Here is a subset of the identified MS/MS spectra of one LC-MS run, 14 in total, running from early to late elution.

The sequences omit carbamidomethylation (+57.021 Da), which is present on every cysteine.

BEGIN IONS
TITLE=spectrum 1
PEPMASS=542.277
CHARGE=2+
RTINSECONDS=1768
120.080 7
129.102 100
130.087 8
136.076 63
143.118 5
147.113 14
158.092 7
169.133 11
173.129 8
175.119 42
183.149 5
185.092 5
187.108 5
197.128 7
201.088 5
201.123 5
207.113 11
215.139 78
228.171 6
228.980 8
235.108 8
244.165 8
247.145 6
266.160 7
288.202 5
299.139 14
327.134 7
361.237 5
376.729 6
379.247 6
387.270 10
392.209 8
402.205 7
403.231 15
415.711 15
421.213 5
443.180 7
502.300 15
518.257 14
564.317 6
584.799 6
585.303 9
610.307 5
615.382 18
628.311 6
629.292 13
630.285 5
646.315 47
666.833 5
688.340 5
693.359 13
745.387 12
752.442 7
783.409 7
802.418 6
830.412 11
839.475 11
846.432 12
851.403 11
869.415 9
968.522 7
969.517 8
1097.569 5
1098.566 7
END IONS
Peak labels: y2 = 215.139, b2 = 266.160, b3 = 379.247, b7 = 869.415, y2-H2O = 197.128, b3-H2O = 361.237, b6-H2O = 688.340, b7-H2O = 851.403, imm(Y) = 136.076
Peptide call: HKLPDDYPV - 0.90

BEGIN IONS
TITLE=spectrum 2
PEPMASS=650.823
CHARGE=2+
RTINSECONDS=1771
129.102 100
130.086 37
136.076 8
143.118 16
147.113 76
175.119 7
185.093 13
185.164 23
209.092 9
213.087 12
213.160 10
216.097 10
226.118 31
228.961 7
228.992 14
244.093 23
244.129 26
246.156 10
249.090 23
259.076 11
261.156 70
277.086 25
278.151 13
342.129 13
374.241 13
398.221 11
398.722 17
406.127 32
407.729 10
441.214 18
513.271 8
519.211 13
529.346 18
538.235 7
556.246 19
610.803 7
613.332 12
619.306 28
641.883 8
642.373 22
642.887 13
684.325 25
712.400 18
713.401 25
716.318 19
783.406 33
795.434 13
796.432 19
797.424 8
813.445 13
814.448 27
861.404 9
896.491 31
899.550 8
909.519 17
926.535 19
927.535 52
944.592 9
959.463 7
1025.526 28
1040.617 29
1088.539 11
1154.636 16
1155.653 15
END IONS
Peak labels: y1 = 175.119, y2 = 246.156, y6 = 716.318, b2 = 213.160, a2 = 185.164
Peptide call: VLESGVPEEDAR - 0.90
Further peaks fit a co-eluting peptide: M[Oxidation]EEIVKDYMK (2+, m/z 651.31): y1 = 147.113, b2 = 277.086, y2 = 278.151, b3 = 406.127, y3 = 441.214, b4 = 519.211, y4 = 556.246, y6 = 783.406, b7 = 861.404, y7 = 896.491

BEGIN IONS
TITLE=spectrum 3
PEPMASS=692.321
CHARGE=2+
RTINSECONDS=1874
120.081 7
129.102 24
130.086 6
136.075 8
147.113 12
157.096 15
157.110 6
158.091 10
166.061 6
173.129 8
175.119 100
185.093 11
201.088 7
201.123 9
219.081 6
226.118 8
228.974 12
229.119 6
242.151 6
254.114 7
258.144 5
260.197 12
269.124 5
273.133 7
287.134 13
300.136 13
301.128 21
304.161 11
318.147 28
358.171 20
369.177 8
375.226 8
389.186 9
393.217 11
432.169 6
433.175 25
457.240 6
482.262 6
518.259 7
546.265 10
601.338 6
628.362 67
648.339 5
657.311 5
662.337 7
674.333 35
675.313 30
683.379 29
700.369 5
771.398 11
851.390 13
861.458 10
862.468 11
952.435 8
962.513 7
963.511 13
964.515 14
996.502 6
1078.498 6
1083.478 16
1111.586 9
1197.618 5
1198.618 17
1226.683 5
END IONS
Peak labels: y1 = 147.113, b2 = 242.151, b3 = 389.186, y1-H2O = 129.102, y1-NH3 = 130.086, y3-NH3 = 258.144, y10-CH4SO = 1078.498, imm(F) = 120.081
Peptide call: LQM[Oxidation]FDFSSHAGK - 0.90

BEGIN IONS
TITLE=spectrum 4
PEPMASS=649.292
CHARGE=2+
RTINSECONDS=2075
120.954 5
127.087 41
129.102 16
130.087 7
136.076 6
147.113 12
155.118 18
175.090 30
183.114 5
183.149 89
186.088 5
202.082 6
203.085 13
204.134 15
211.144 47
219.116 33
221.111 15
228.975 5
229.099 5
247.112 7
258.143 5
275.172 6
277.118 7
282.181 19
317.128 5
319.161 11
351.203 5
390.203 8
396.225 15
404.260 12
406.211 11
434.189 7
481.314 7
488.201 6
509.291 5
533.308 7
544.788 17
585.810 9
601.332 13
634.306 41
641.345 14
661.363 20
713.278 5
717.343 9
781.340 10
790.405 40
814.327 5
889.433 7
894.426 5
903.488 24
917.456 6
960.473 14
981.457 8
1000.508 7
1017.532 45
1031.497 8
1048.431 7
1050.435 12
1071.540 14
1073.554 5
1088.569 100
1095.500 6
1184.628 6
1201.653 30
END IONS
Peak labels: y1 = 147.113, y2 = 275.172, y3 = 406.211, y5 = 634.306, y6 = 781.340, y7 = 894.426, y8 = 981.457, y9 = 1095.500, b2 = 203.085, b3 = 317.128, y1-H2O = 129.102, y1-NH3 = 130.087, y2-NH3 = 258.143, y6-CH4SO = 717.343, y8-CH4SO = 917.456, y9-CH4SO = 1031.497, a2 = 175.090
Peptide call: AMNSLM[Oxidation]PMMQK - 0.99

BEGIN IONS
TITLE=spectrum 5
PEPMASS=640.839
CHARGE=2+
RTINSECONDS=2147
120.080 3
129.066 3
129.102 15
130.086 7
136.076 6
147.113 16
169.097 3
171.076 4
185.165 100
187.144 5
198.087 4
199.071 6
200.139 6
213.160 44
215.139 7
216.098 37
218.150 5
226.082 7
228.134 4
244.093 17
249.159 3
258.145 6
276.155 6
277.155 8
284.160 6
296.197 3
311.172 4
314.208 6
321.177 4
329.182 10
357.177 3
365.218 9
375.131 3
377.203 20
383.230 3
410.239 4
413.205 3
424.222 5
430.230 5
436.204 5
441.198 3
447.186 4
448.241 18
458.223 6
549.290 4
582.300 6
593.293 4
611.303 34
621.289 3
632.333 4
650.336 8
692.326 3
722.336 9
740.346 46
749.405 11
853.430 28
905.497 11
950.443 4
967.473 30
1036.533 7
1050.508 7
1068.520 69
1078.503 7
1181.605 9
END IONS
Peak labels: y1 = 147.113, y2 = 276.155, y3 = 377.203, y4 = 448.241, y5 = 611.303, y6 = 740.346, y7 = 853.430, y8 = 967.473, y9 = 1068.520, y10 = 1181.605, b2 = 213.160, b3 = 314.208, y1-H2O = 129.102, y1-NH3 = 130.086, y2-H2O = 258.145, y4-H2O = 430.230, y5-H2O = 593.293, y6-H2O = 722.336, y8-NH3 = 950.443, y9-H2O = 1050.508, y10-H2O^2 = 582.300, b3-H2O = 296.197, b4-H2O = 410.239, a2 = 185.165, precursor-NH3^2 = 632.333, internal-LT-CO = 187.144, internal-TN-H2O = 198.087, internal-NI-CO = 200.139, internal-LT = 215.139, internal-TN = 216.098, internal-NI = 228.134, internal-LTN-H2O = 311.172, internal-LTN = 329.182, internal-NIE = 357.177, internal-TNIE = 458.223, imm(Y) = 136.076
Peptide call: VLTNIEYATEK - 0.99

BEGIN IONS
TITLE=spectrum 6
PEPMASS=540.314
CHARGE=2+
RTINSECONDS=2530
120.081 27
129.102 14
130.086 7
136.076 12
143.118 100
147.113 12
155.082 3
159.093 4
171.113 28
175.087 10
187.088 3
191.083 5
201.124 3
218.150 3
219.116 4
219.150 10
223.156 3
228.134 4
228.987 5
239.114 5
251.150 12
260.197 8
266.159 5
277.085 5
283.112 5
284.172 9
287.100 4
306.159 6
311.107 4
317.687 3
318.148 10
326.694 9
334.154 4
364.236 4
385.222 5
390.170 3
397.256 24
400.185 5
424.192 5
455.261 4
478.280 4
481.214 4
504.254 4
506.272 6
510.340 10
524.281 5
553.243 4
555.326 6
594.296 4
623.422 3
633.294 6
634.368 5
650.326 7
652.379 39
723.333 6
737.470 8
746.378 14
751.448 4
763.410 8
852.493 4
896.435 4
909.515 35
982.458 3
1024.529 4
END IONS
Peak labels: y1 = 147.113, y2 = 260.197, y3 = 397.256, y4 = 510.340, y5 = 623.422, y6 = 737.470, y7 = 852.493, y8 = 909.515, y8^2 = 455.261, b2 = 171.113, b3 = 228.134, y1-H2O = 129.102, y1-NH3 = 130.086, a2 = 143.118, internal-IH-CO = 223.156, internal-IH = 251.150, internal-GDN = 287.100, internal-LIH = 364.236, internal-LGDN = 400.185, internal-NLIH = 478.280
Peptide call: GLGDNLIHLK - 0.99

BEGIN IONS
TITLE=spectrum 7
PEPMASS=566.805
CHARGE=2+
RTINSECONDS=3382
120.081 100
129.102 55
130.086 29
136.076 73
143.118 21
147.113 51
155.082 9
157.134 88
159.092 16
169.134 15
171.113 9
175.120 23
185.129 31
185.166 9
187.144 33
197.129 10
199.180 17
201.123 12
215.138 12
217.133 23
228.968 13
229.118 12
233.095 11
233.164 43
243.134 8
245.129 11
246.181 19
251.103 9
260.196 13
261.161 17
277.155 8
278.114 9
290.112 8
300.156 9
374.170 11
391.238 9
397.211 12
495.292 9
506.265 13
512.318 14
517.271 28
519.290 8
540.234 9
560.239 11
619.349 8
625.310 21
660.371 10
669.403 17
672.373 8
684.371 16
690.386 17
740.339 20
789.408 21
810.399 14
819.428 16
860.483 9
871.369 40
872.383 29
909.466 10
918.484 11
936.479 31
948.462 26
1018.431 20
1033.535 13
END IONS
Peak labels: y1 = 147.113, y2 = 246.181, y5 = 660.371, y6 = 789.408, y7 = 936.479, y8 = 1033.535, y8^2 = 517.271, b2 = 197.129, y1-H2O = 129.102, y1-NH3 = 130.086, a2 = 169.134, internal-PFE = 374.170, imm(F) = 120.081, imm(W) = 159.092
Peptide call: VPFEWVEVK - 0.99
Further peaks fit a co-eluting peptide: KFPGLEVLGSYYVAEDGKYK (4+, m/z 566.55): y4 = 495.292, b6 = 672.373, y7 = 810.399, y8 = 909.466

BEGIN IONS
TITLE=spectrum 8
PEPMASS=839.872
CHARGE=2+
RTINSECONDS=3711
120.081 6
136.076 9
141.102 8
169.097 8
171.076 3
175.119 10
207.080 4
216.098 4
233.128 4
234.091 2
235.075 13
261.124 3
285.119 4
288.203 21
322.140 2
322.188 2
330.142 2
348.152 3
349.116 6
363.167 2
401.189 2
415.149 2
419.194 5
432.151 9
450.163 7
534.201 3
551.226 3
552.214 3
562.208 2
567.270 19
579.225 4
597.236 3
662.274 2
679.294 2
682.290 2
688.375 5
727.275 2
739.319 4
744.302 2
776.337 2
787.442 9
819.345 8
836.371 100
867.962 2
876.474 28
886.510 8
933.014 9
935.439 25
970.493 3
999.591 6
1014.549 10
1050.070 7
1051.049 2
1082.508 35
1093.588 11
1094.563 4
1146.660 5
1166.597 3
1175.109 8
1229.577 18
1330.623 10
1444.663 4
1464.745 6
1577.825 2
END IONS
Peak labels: y1 = 175.119, y2 = 322.188, y4 = 567.270, y5 = 682.290, y6 = 739.319, y7 = 836.371, y8 = 935.439, y9 = 1082.508, y10 = 1229.577, y11 = 1330.623, y12 = 1444.663, b2 = 235.075, b3 = 349.116, b4 = 450.163, b5 = 597.236, b6 = 744.302, y7-NH3 = 819.345, b2-CH4SO = 171.076, b3-CH4SO = 285.119, b4-H2O = 432.151, b5-H2O = 579.225, b6-NH3 = 727.275, a2 = 207.080, internal-NT = 216.098, internal-NTF = 363.167, imm(F) = 120.081
Peptide call: M[Oxidation]SNTFFVPGDMNFR - 0.99
Further peaks fit a co-eluting peptide: VSESEFLVVTNAINR (2+, m/z 839.45): b6 = 679.294, y6 = 688.375, y7 = 787.442, y8 = 886.510, y9 = 999.591, y10 = 1146.660

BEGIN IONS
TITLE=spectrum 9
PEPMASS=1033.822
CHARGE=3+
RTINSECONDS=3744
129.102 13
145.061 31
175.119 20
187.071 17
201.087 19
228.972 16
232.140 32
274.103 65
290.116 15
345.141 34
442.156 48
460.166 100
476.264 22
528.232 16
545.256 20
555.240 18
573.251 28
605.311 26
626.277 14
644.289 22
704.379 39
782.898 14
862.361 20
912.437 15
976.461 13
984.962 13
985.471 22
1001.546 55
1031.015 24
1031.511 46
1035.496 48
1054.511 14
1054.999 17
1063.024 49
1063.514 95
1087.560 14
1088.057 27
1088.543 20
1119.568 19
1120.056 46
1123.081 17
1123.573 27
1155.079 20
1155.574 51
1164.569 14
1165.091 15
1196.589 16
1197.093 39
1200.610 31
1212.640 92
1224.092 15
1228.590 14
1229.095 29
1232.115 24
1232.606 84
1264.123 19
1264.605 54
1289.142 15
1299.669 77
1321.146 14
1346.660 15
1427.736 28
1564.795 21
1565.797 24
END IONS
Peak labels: y1 = 175.119, y2 = 232.140, y4 = 476.264, y5 = 605.311, y6 = 704.379, y9 = 1001.546, y11 = 1212.640, y12 = 1299.669, y13 = 1427.736, y14 = 1564.795, y14^2 = 782.898, y17^2 = 984.962, y19^2 = 1063.024, y21^2 = 1155.079, y22^2 = 1228.590, y23^2 = 1264.123, b2 = 145.061, b3 = 274.103, b4 = 345.141, b5 = 460.166, b6 = 573.251, b7 = 644.289, b9 = 862.361, y17-NH3^2 = 976.461, y19-CH4SO^2 = 1031.015, y19-NH3^2 = 1054.511, y21-CH4SO^2 = 1123.081, y22-CH4SO^2 = 1196.589, y23-CH4SO^2 = 1232.115, b5-H2O = 442.156, b6-H2O = 555.240, b7-H2O = 626.277, a6 = 545.256, internal-GE = 187.071, internal-EA = 201.087, internal-AM[Oxidation]A = 290.116, y17^2 iso1 = 985.471, y19-CH4SO^2 iso1 = 1031.511, y21-CH4SO^2 iso1 = 1123.573, y21^2 iso1 = 1155.574, y22-CH4SO^2 iso1 = 1197.093, y22^2 iso1 = 1229.095, y14 iso1 = 1565.797
Peptide call: SGEADIAM[Oxidation]AIGVEQM[Oxidation]HQSPNPTVVEMIGR - 0.99

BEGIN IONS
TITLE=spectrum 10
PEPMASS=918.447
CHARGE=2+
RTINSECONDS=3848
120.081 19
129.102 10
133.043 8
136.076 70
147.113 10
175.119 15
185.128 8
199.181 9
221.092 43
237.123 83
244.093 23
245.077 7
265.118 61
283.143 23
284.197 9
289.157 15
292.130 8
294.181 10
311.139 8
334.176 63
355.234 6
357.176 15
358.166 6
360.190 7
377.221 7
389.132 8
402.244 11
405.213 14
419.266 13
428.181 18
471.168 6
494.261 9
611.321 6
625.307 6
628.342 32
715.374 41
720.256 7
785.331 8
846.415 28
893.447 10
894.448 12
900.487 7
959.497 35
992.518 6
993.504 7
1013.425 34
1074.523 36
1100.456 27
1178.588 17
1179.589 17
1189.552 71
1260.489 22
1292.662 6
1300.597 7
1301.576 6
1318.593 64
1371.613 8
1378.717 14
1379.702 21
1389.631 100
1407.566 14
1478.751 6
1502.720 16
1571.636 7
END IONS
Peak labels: y1 = 175.119, y3 = 402.244, y5 = 628.342, y6 = 715.374, y7 = 846.415, y8 = 959.497, y9 = 1074.523, y10 = 1189.552, y11 = 1318.593, y12 = 1389.631, y13 = 1502.720, b2 = 221.092, b3 = 334.176, y11-NH3 = 1301.576, y12-H2O = 1371.613, internal-IA = 185.128, internal-ED = 245.077, internal-GLI = 284.197, internal-GLIA = 355.234, internal-EIN = 357.176, imm(Y) = 136.076
Peptide call: YGLIAEDDLMSPEINR - 0.99

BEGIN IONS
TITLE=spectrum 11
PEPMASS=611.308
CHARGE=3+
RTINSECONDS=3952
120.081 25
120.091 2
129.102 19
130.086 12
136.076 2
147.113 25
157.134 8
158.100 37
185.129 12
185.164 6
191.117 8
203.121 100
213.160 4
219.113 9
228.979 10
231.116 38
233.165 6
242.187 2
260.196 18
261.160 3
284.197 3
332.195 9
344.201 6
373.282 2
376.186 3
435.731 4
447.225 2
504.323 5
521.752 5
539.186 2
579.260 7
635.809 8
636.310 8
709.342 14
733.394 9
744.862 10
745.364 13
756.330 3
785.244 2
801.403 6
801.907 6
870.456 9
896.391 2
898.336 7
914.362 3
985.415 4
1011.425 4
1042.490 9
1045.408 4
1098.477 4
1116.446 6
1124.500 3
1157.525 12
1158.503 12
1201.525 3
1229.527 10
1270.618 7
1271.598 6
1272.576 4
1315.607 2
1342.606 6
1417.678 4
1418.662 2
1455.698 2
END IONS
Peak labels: y1 = 147.113, y2 = 260.196, y3 = 373.282, y4 = 504.323, y7 = 733.394, y8 = 870.456, y8^2 = 435.731, y10 = 1042.490, y10^2 = 521.752, y11 = 1157.525, y11^2 = 579.260, y12 = 1270.618, y12^2 = 635.809, y13 = 1417.678, y13^2 = 709.342, y14^2 = 744.862, y15^2 = 801.403, b2 = 231.116, b3 = 344.201, y1-H2O = 129.102, y1-NH3 = 130.086, y2-H2O = 242.187, a2 = 203.121, internal-IA-CO = 157.134, internal-IA = 185.129, internal-VI-CO = 185.164, internal-AF-CO = 191.117, internal-VI = 213.160, internal-AF = 219.113, internal-FL-CO = 233.165, internal-FL = 261.160, internal-VIA = 284.197, internal-IAF = 332.195, internal-FLD = 376.186, internal-AFLD = 447.225, imm(F) = 120.081, y12^2 iso1 = 636.310, y14^2 iso1 = 745.364, y15^2 iso1 = 801.907
Peptide call: MVIAFLDGDHGGDMILK - 0.99

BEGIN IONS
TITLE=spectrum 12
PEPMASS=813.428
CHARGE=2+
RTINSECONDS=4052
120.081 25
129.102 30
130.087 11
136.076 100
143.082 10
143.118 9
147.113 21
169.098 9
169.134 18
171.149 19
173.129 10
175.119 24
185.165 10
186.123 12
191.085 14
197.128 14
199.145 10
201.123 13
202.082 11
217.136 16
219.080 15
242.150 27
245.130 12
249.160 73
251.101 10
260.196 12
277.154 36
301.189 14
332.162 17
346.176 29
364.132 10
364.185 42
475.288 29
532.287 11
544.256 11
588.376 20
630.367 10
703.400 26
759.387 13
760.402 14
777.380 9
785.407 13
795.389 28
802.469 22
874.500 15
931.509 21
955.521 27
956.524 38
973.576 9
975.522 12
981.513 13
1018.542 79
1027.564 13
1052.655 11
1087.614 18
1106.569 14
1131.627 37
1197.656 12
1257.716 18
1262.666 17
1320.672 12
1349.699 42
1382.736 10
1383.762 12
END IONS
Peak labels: y1 = 147.113, y2 = 260.196, y4 = 475.288, y5 = 588.376, y6 = 703.400, y7 = 802.469, y8 = 931.509, y9 = 1018.542, y10 = 1131.627, y11 = 1262.666, y12 = 1349.699, b2 = 277.154, b3 = 364.185, y1-H2O = 129.102, y1-NH3 = 130.087, b3-H2O = 346.176, a2 = 249.160, internal-LS-CO = 173.129, internal-SM-CO = 191.085, internal-LS = 201.123, internal-ML-CO = 217.136, internal-SM = 219.080, internal-QI = 242.150, internal-ML = 245.130, internal-YS = 251.101, internal-SML = 332.162, imm(Y) = 136.076
Peptide call: LYSMLSEVDLSQIK - 0.99

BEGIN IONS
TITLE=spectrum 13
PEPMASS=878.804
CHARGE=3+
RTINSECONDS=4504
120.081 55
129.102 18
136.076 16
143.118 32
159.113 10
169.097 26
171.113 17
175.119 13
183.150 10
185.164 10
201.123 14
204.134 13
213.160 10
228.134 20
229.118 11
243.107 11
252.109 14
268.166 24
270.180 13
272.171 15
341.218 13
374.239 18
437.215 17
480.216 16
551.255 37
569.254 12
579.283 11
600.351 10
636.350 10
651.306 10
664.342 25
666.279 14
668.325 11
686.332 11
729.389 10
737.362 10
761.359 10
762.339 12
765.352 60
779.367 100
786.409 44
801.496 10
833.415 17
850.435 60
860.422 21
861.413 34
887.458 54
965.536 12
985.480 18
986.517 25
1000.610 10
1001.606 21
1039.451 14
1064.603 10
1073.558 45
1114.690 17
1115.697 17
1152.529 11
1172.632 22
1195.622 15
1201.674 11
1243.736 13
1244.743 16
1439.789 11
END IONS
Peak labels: y1 = 175.119, y2 = 272.171, y5 = 600.351, y6 = 729.389, y7 = 786.409, y8 = 887.458, y9 = 986.517, y10 = 1073.558, y11 = 1172.632, y12^2 = 636.350, y14 = 1439.789, b7 = 686.332, b10 = 985.480, b12 = 1195.622, b2-H2O = 169.097, b6-H2O = 569.254, b7-H2O = 668.325, a2 = 159.113, internal-PAV = 268.166, internal-AVV = 270.180
Peptide call: SVGDVEVVEAPLPAVVSVTGEINTPR - 0.99

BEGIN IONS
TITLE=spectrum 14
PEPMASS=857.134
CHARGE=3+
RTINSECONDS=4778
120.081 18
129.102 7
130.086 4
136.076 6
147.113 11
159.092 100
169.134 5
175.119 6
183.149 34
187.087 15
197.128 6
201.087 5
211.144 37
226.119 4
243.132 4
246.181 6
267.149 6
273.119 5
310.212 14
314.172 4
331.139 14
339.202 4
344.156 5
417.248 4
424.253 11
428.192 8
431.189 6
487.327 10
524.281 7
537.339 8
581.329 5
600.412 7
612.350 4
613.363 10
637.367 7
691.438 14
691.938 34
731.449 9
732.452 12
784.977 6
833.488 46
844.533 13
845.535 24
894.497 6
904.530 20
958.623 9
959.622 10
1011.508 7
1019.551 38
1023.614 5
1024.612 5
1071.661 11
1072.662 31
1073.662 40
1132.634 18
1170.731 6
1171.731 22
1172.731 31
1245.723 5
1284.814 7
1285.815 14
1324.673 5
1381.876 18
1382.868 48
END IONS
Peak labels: y1 = 175.119, y4 = 524.281, y5 = 637.367, y7 = 833.488, y7^2 = 417.248, y8 = 904.530, y9 = 1019.551, y10 = 1132.634, y11 = 1245.723, b3 = 273.119, b4 = 344.156, b5 = 431.189, b10 = 1011.508, b13 = 1324.673, internal-PVI = 310.212, internal-ELA = 314.172, internal-PQL = 339.202, internal-PQLLE = 581.329, imm(F) = 120.081
Peptide call: ASNASPQLLELAELLDAPVITTFR - 0.99
Further peaks fit a co-eluting peptide: SGWPLVNILMLGALVK (2+, m/z 856.00): y1 = 147.113, y2 = 246.181, b3 = 331.139, b4 = 428.192, y5 = 487.327, y6 = 600.412, y7 = 731.449, y8 = 844.533, y10 = 1071.661, y11 = 1170.731

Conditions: Recorded for this sample: organism: Metallosphaera javensis; material: whole cells; treatment: none (host monoculture). Protease: trypsin. MS/MS on Orbitrap Exploris 480, fragmentation by HCD.